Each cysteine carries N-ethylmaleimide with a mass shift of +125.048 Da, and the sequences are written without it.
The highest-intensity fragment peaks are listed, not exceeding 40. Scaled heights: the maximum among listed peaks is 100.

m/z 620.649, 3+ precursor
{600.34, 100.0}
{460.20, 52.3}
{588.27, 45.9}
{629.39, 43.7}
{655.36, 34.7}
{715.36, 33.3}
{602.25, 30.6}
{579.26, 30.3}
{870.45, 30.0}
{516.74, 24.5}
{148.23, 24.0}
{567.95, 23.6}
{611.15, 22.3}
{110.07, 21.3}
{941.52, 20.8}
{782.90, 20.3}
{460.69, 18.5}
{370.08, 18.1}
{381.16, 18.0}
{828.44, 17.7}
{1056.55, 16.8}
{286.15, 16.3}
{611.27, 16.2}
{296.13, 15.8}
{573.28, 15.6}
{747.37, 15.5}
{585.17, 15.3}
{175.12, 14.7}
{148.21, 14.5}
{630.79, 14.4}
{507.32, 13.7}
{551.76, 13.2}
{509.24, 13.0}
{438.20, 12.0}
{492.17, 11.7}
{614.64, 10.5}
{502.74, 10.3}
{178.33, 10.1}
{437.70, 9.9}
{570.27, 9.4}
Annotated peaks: 175.12: y1 +R; 600.34: y6; 715.36: y7 +D; 828.44: y8 +L; 941.52: y9 +L; 1056.55: y10 +D; 747.37: y15(2+); 782.90: y16(2+) +A; 567.95: y17(3+) +H; 296.13: b3 +ASH; 438.20: b5 +AA; 509.24: b6 +A; 460.20: b10(2+); 516.74: b11(2+) +L; 573.28: b12(2+) +L; 630.79: b13(2+) +D; 614.64: precursor-H2O(3+); 110.07: H immonium
Rank 1: ASHAAASAHDLLDPLGSAR, secure, 99%
Modifications: none | Chemical formula: C78H126N26O27 | Calculated monoisotopic mass: 1858.9286 Da | Bond coverage: 11 of 18 | Neutral mass: 1858.925 Da

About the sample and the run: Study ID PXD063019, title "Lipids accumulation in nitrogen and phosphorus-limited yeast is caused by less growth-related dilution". Species listed for the study: Yarrowia lipolytica and Rhodotorula toruloides. Sample details: strain: IFO0880; material: cells; method: label-free data-dependent acquisition, Orbitrap Fusion Lumos. Proteins were digested with trypsin. Fragmentation was carried out by HCD.